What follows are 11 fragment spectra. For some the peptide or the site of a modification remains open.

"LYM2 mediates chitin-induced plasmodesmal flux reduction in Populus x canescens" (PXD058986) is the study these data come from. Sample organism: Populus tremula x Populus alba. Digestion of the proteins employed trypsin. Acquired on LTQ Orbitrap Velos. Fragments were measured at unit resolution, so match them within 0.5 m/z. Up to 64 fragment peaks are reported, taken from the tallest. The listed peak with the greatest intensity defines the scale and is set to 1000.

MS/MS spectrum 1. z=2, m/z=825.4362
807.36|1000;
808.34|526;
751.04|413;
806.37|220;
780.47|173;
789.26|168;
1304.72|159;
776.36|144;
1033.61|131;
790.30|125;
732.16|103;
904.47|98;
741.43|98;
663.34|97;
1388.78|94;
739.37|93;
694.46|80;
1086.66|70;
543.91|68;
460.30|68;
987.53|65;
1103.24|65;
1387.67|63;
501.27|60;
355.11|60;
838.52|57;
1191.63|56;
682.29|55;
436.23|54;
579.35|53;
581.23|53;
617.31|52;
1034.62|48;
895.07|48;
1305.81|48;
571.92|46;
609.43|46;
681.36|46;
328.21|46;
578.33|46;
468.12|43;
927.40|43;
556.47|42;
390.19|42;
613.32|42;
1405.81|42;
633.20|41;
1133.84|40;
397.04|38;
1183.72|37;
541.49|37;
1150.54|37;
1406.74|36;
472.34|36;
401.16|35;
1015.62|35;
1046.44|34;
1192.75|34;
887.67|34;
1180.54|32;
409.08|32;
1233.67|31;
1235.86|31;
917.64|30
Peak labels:
617.31,y6
987.53,y9
1235.86,y11
663.34,b5
776.36,b6
904.47,b7
1033.61,b8
1191.63,b10
1304.72,b11
1405.81,b12
328.21,y3-H2O
1015.62,b8-H2O
1387.67,b12-H2O
1388.78,b12-NH3
1034.62,b8 M+1
1192.75,b10 M+1
1305.81,b11 M+1
1406.74,b12 M+1
Top hit: [Carbamidomethyl]-ELDTFLQESALTLI
Reliability: uncertain
Other candidates: E[Carbamidomethyl]LDTFLQESALTLI (outside chance)
Measured neutral mass: 1648.858 Da

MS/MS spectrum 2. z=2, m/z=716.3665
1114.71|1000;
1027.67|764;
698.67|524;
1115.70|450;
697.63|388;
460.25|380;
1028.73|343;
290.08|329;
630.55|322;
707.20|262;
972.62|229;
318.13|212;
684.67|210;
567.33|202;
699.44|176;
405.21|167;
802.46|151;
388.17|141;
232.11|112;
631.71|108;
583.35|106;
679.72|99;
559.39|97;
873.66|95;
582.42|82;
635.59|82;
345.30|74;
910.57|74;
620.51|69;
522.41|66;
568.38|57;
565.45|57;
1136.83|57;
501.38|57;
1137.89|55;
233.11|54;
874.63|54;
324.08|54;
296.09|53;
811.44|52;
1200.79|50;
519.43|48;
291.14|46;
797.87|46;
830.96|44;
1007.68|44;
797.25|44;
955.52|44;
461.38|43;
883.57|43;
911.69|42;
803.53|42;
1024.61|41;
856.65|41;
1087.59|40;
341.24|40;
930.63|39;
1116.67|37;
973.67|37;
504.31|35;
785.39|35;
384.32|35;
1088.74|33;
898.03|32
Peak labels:
232.11,y2
345.30,y3
460.25,y4
559.39,y5
630.55,y6
930.63,y9
1027.67,y10
1114.71,y11
318.13,b2
405.21,b3
802.46,b7
873.66,b8
972.62,b9
1087.59,b10
1200.79,b11
785.39,b7-NH3
955.52,b9-NH3
290.08,a2
707.20,parent-H2O^2+
461.38,y4 M+1
631.71,y6 M+1
803.53,b7 M+1
874.63,b8 M+1
973.67,b9 M+1
1028.73,y10 M+1
1088.74,b10 M+1
1115.70,y11 M+1
Top hit: [Carbamidomethyl]-M[Oxidation]ISPSNVAVDIGR
Reliability: favoured
Measured neutral mass: 1430.718 Da

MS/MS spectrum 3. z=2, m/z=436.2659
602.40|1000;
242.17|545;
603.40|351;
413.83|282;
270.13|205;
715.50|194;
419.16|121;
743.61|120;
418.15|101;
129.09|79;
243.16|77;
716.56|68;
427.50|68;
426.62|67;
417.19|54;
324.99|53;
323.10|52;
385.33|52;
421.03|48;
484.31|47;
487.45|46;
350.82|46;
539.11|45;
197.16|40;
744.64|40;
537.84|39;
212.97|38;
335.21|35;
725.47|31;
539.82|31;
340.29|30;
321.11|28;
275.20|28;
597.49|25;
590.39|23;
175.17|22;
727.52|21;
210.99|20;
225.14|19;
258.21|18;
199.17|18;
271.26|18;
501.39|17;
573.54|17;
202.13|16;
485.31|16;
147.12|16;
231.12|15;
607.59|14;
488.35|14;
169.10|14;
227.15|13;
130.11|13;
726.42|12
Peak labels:
147.12,y1
275.20,y2
487.45,y4
602.40,y5
715.50,y6
270.13,b2
385.33,b3
484.31,b4
597.49,b5
725.47,b6
242.17,a2
485.31,b4 M+1
488.35,y4 M+1
603.40,y5 M+1
716.56,y6 M+1
726.42,b6 M+1
Top hit: [Carbamidomethyl]-VLDVLQK
Reliability: probable
Intensity explained: 60%
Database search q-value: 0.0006
Measured neutral mass: 870.517 Da

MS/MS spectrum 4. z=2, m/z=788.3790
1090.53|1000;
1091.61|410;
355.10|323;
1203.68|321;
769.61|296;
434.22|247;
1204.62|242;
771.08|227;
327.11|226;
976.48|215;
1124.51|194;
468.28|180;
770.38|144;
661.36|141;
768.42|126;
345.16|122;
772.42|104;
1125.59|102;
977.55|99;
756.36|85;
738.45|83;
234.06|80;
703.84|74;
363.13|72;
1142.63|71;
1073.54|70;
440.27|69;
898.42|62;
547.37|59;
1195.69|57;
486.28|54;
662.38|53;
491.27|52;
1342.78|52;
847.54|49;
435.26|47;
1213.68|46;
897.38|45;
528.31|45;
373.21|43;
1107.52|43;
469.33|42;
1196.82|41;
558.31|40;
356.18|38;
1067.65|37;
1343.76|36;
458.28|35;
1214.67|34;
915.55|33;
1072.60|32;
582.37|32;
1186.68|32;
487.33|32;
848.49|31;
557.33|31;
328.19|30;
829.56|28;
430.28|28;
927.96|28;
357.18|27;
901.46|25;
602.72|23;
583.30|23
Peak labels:
234.06,y2
363.13,y3
434.22,y4
547.37,y5
661.36,y6
847.54,y7
976.48,y8
1090.53,y9
1203.68,y10
373.21,b4
486.28,b5
915.55,b8
1142.63,b10
1213.68,b11
1072.60,y9-H2O
1073.54,y9-NH3
355.10,b4-H2O
468.28,b5-H2O
582.37,b6-H2O
897.38,b8-H2O
898.42,b8-NH3
1124.51,b10-H2O
1195.69,b11-H2O
458.28,a5
345.16,a4 or y3-H2O
435.26,y4 M+1
469.33,b5-H2O M+1
662.38,y6 M+1
848.49,y7 M+1
977.55,y8 M+1
1091.61,y9 M+1
1125.59,b10-H2O M+1
1196.82,b11-H2O M+1
1204.62,y10 M+1
1214.67,b11 M+1
Top hit: ESGVINEE[Carbamidomethyl]NIAESK
Reliability: uncertain
Other candidates: ESGVINE[Carbamidomethyl]ENIAESK (outside chance)
Measured neutral mass: 1574.743 Da

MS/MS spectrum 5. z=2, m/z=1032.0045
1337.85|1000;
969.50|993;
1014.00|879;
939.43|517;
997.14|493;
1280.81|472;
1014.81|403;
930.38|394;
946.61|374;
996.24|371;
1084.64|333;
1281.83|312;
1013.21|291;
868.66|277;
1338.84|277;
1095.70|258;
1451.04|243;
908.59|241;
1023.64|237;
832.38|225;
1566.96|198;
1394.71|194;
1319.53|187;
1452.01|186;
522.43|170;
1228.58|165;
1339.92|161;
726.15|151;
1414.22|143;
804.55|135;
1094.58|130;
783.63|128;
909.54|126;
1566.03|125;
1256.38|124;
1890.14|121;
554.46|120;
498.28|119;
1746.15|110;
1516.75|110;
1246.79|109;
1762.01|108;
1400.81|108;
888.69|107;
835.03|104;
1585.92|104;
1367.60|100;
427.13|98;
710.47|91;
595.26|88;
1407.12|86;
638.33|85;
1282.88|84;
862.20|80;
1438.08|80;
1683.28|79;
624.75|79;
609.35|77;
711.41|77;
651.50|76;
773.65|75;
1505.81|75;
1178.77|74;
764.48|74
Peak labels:
522.43,y4
609.35,y5
710.47,y6
868.66,y8
969.50,y9
1084.64,y10
1280.81,y12
1337.85,y13
1451.04,y14
726.15,y14^2+
1566.03,y15
939.43,y18^2+
498.28,b5
1094.58,b11
1762.01,y17-H2O
595.26,b6-H2O
1178.77,b12-NH3
783.63,b8 or y15^2+
1281.83,y12 M+1
1338.84,y13 M+1
1452.01,y14 M+1
Top hit: GEPVDDLGPVDTGTTSPIHR
Reliability: secure
Intensity explained: 43%
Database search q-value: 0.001
Measured neutral mass: 2061.994 Da

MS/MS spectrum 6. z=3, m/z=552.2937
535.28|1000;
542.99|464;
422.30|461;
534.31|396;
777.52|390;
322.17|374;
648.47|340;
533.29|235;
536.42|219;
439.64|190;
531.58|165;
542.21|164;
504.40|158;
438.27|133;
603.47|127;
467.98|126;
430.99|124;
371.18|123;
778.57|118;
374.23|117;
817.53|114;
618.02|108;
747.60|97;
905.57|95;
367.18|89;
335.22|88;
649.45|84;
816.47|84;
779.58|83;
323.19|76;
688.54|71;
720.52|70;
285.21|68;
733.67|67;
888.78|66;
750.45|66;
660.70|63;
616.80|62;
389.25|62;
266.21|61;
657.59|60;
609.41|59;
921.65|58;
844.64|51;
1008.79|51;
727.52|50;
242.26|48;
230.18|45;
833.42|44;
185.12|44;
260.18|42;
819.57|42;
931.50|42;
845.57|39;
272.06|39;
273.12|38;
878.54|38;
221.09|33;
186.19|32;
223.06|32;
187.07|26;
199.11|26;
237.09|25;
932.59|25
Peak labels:
335.22,y3
422.30,y4
535.28,y5
648.47,y6
777.52,y7
389.25,y7^2+
905.57,y8
374.23,b3
603.47,b5
750.45,b6
878.54,b7
439.64,b7^2+
504.40,b8^2+
230.18,y2-H2O
430.99,b7-H2O^2+
536.42,y5 M+1
649.45,y6 M+1
778.57,y7 M+1
Top hit: [Carbamidomethyl]-TSKTQFQEIISSTK
Reliability: uncertain
Other candidates: TSK[Carbamidomethyl]TQFQEIISSTK (outside chance)
Measured neutral mass: 1653.859 Da

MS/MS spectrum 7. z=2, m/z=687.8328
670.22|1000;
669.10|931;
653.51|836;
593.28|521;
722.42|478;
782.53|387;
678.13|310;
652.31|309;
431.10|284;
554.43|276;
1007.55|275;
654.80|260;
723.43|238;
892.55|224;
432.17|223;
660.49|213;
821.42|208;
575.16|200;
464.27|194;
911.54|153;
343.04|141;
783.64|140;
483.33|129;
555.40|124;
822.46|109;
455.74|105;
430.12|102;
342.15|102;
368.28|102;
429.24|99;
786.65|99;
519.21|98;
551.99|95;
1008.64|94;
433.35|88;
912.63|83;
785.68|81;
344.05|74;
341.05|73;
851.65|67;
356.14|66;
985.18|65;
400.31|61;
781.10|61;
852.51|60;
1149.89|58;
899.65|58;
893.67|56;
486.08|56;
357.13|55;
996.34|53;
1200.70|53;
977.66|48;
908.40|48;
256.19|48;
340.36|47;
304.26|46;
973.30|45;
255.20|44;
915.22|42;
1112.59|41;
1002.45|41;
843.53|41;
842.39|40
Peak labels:
304.26,y2
464.27,y3
593.28,y4
722.42,y5
821.42,y6
892.55,y7
1007.55,y8
255.20,b2
368.28,b3
483.33,b4
554.43,b5
653.51,b6
782.53,b7
911.54,b8
1200.70,b10
551.99,y9-H2O^2+
340.36,a3
555.40,b5 M+1
723.43,y5 M+1
783.64,b7 M+1
822.46,y6 M+1
912.63,b8 M+1
1008.64,y8 M+1
Top hit: [Formyl]-IILDAVEEC[Carbamidomethyl]ER
Reliability: probable
Intensity explained: 45%
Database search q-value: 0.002
Measured neutral mass: 1373.651 Da

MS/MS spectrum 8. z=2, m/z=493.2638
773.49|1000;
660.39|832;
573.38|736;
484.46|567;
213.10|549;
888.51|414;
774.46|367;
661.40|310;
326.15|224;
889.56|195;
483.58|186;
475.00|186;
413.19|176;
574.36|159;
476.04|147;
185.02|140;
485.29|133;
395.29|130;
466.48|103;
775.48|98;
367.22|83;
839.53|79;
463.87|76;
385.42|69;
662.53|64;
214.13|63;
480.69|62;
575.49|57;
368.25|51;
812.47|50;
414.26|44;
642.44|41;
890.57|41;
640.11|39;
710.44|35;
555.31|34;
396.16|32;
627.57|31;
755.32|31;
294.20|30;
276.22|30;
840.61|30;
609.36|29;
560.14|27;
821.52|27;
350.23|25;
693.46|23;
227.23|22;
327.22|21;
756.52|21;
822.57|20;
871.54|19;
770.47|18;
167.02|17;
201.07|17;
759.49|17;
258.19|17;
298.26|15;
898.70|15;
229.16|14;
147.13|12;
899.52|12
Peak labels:
147.13,y1
276.22,y2
573.38,y5
660.39,y6
773.49,y7
888.51,y8
213.10,b2
326.15,b3
413.19,b4
710.44,b7
839.53,b8
555.31,y5-H2O
642.44,y6-H2O
395.29,b4-H2O
821.52,b8-H2O
185.02,a2
298.26,a3
484.46,parent-H2O^2+
396.16,b4-H2O M+1
414.26,b4 M+1
574.36,y5 M+1
661.40,y6 M+1
774.46,y7 M+1
840.61,b8 M+1
889.56,y8 M+1
Top hit: PDLSPSLEK
Reliability: secure
Intensity explained: 76%
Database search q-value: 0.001
Measured neutral mass: 984.513 Da

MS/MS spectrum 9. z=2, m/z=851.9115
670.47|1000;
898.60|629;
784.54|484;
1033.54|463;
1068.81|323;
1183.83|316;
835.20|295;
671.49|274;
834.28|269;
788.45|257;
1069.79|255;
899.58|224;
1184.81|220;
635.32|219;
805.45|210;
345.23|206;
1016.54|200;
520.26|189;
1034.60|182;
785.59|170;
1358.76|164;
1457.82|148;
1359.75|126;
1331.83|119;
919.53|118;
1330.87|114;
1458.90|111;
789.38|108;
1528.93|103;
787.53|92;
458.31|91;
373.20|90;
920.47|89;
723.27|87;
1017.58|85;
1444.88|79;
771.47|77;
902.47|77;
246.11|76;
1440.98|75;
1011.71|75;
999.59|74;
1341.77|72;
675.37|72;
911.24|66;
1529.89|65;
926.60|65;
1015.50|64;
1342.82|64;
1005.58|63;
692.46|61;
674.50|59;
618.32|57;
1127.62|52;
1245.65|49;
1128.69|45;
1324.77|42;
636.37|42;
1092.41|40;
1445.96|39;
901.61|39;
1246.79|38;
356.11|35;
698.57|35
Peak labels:
246.11,y2
458.31,y4
670.47,y6
784.54,y7
898.60,y8
1011.71,y9
1068.81,y10
1183.83,y11
1330.87,y12
1444.88,y13
723.27,y13^2+
373.20,b3
520.26,b4
635.32,b5
692.46,b6
805.45,b7
919.53,b8
1033.54,b9
1245.65,b11
1358.76,b12
1457.82,b13
1528.93,b14
356.11,b3-NH3
618.32,b5-NH3
674.50,b6-H2O
675.37,b6-NH3
787.53,b7-H2O
788.45,b7-NH3
901.61,b8-H2O
902.47,b8-NH3
1015.50,b9-H2O
1016.54,b9-NH3
1341.77,b12-NH3
345.23,a3
1005.58,a9
636.37,b5 M+1
671.49,y6 M+1
785.59,y7 M+1
789.38,b7-NH3 M+1
899.58,y8 M+1
920.47,b8 M+1
1017.58,b9-NH3 M+1
1034.60,b9 M+1
1069.79,y10 M+1
1184.81,y11 M+1
1246.79,b11 M+1
1331.83,y12 M+1
1342.82,b12-NH3 M+1
1359.75,b12 M+1
1445.96,y13 M+1
1458.90,b13 M+1
1529.89,b14 M+1
Top hit: [Carbamidomethyl]-SNNFDGLNNPDIVAR
Reliability: favoured
Measured neutral mass: 1701.808 Da

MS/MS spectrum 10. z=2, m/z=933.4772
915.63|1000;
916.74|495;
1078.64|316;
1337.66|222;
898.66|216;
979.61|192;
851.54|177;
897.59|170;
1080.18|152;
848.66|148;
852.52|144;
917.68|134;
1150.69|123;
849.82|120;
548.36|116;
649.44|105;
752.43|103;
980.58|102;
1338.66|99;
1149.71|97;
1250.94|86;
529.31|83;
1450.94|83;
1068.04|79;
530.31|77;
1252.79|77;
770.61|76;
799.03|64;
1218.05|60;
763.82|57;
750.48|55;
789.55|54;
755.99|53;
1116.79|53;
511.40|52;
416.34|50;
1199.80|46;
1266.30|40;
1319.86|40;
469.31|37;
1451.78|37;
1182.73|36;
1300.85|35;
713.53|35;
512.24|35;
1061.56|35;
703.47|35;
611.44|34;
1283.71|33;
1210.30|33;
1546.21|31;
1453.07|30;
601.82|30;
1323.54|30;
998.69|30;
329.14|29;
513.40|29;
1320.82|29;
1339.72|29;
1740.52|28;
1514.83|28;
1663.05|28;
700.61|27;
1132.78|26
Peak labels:
548.36,y4
649.44,y5
750.48,y6
851.54,y7
979.61,y8
1078.64,y9
1149.71,y10
1250.94,y11
1337.66,y12
1450.94,y13
416.34,b4
529.31,b5
1116.79,b11
1061.56,y9-NH3
1319.86,y12-H2O
511.40,b5-H2O
700.61,b7-NH3
770.61,b8-H2O
998.69,b10-NH3
1199.80,b12-H2O
1300.85,b13-H2O
980.58,y8 M+1
1338.66,y12 M+1
1451.78,y13 M+1
Top hit: LSSQISTAVQTTTE[Carbamidomethyl]NTK
Reliability: favoured
Measured neutral mass: 1864.940 Da

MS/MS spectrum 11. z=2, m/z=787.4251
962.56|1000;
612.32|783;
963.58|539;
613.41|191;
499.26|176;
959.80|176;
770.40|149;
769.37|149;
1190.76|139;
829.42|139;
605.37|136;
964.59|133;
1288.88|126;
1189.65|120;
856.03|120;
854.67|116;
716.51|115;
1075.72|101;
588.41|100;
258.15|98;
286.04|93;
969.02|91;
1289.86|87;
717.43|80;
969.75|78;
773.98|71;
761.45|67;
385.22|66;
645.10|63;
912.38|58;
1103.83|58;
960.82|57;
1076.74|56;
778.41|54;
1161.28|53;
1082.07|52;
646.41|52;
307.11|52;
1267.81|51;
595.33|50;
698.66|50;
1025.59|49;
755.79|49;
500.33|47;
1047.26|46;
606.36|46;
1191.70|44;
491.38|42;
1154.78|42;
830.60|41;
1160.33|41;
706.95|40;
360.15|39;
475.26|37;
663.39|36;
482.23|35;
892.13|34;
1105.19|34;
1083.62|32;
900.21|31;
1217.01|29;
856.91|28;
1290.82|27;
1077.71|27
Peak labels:
307.11,y2
491.38,y4
605.37,y5
962.56,y8
1075.72,y9
1189.65,y10
1288.88,y11
645.10,y11^2+
286.04,b2
385.22,b3
499.26,b4
612.32,b5
969.75,b8
1083.62,b9
1154.78,b10
1267.81,b11
588.41,y5-NH3
482.23,b4-NH3
258.15,a2
778.41,parent-H2O^2+
500.33,b4 M+1
606.36,y5 M+1
613.41,b5 M+1
963.58,y8 M+1
1076.74,y9 M+1
1289.86,y11 M+1
Top hit: [Carbamidomethyl]-DIVNLPFINAIC[Carbamidomethyl]K
Reliability: favoured
Measured neutral mass: 1572.836 Da